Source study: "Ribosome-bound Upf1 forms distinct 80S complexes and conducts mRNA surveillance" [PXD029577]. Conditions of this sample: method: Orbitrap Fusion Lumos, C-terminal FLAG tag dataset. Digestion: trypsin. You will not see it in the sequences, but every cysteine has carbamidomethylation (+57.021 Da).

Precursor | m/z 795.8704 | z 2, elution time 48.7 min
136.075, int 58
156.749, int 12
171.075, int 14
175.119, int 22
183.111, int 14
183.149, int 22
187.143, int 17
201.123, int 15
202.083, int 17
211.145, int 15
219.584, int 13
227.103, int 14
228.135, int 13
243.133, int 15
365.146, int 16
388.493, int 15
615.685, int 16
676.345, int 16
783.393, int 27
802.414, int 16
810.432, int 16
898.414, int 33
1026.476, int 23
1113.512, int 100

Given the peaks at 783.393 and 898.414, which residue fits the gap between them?
Here the gap is 115.021, a match for aspartate (D) with its residue mass of 115.027.

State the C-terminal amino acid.
Residue: arginine (R).

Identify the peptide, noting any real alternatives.
YSNISQDFQFWR (near certain)

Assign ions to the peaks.
1113.512 y8, 136.075 imm Y, 898.414 y6, 783.393 y5, 1026.476 y7, 175.119 y1, 202.083 int SN, 365.146 b3, 201.123 int IS, 183.111 int IS-H2O, 228.135 int NI

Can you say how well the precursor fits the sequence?
The deviation from the calculated m/z of 795.8704 is 0.0 ppm.

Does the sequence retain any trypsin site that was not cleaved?
No, none.

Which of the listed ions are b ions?
b3.